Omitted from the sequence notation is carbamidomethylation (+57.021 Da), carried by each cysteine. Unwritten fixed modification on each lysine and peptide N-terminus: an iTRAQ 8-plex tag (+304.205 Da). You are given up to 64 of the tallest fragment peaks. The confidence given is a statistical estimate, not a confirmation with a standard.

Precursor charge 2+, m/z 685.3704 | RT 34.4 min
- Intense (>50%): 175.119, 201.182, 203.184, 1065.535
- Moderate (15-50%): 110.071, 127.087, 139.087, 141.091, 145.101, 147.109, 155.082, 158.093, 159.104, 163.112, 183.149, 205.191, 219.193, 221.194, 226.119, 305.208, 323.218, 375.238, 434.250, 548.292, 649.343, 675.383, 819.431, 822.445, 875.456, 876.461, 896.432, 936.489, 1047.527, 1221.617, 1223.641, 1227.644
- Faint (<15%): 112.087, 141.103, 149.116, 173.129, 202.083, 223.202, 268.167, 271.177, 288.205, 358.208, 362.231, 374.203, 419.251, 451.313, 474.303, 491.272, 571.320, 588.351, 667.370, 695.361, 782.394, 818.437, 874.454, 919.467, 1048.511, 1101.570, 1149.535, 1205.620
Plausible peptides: {"ENFSNVSLR": "near certain, 99%"}
Molecular formula: C52[13C]7H96N17[15N]O19
Calculated mass: 1368.7304 Da
Precursor mass error: -3.1 ppm
Backbone bonds with an ion: 8 of 8
Precursor neutral mass: 1368.726 Da
Interpreted peaks:
175.119  y_1
288.205  y_2
375.238  y_3
474.303  y_4
588.351  y_5
675.383  y_6
822.445  y_7
936.489  y_8
434.250  b_1
548.292  b_2
695.361  b_3
782.394  b_4
896.432  b_5
158.093  y_1-NH3
271.177  y_2-NH3
358.208  y_3-NH3
571.320  y_5-NH3
919.467  y_8-NH3
1065.535  b_7-NH3
667.370  a_3
112.087  imm R-NH3

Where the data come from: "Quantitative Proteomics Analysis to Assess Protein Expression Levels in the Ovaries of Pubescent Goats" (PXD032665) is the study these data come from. The material is from Capra hircus. Sample details: strain: Anhui white goat; material: ovary; itraq mix: prepubertal and pubertal ovaries. Digestion of the proteins employed trypsin. Instrument of acquisition: Q Exactive HF.